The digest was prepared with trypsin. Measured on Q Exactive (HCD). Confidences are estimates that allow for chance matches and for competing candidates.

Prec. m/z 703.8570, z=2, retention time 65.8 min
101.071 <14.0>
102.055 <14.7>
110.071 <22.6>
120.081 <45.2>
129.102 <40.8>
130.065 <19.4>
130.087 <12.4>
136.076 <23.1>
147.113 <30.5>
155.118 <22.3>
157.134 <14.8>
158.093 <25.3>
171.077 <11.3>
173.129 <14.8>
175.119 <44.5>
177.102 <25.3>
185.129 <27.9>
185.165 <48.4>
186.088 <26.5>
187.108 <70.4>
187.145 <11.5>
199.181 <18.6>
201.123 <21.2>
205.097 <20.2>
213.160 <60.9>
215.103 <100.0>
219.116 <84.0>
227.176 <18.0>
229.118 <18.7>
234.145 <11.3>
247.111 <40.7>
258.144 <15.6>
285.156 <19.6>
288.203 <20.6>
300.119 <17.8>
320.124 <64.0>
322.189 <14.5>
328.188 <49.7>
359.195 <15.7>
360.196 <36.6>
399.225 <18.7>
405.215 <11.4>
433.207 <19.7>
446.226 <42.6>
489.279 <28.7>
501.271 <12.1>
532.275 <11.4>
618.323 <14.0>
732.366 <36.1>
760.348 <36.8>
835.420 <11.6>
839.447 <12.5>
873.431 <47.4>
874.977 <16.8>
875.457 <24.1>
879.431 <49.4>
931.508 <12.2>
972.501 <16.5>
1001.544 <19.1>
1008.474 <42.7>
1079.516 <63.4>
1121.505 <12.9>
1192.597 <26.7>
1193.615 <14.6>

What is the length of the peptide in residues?
13 amino acid residues.

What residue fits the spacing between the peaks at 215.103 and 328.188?
gap=113.085; residue=leucine or isoleucine (L/I); residue mass=113.084

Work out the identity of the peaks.
175.119  y1
288.203  y2
489.279  y5
618.323  y6
732.366  y7
879.431  y8
1008.474  y9
1079.516  y10
1192.597  y11
215.103  b2
328.188  b3
399.225  b4
158.093  y1-NH3
187.108  a2
258.144  internal GSL
102.055  imm. E
120.081  imm. F

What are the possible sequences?
DVLAEFNEGGSLR, probability 0.99